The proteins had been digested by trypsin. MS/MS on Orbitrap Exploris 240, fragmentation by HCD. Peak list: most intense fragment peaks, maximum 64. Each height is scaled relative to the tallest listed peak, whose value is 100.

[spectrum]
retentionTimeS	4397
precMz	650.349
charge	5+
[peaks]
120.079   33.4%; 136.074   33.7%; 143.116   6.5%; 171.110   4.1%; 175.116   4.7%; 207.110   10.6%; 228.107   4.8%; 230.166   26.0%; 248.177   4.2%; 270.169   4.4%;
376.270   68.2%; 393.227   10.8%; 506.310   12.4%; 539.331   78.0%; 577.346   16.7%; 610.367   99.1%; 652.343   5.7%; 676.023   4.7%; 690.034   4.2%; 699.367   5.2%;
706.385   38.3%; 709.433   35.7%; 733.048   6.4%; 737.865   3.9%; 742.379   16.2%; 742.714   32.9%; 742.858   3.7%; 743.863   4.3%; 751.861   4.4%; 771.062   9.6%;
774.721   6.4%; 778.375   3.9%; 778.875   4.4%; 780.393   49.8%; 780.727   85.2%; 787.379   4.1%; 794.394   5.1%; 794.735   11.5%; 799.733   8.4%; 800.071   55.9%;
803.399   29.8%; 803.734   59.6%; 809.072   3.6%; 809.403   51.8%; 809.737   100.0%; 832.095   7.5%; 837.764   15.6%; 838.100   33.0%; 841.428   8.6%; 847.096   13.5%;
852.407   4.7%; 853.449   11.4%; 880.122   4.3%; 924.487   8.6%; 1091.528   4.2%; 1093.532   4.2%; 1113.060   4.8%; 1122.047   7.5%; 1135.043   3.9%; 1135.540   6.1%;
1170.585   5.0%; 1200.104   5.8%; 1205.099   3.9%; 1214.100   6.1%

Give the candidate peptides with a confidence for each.
(tmt)-YLAEFATGNDRK(tmt)EAAENSLVAYK(tmt)
Match probability: 99%

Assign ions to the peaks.
120.079: F immonium
136.074: Y immonium
143.116: internal VA-CO
171.110: internal VA
230.166: cleaved tag
270.169: y2^2+
376.270: y1
393.227: b1
506.310: b2
539.331: y2
577.346: b3
610.367: y3
699.367: b15^3+
706.385: b4
709.433: y4
742.379: b16^3+
742.714: b16^3+ 13C
780.393: b17^3+
780.727: b17^3+ 13C
809.403: b18^3+
809.737: b18^3+ 13C
847.096: b19^3+
853.449: b5
880.122: b20^3+
924.487: b6
1113.060: b16^2+

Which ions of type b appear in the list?
b1, b2, b3, b4, b5, b6, b15, b16, b17, b18, b19 and b20.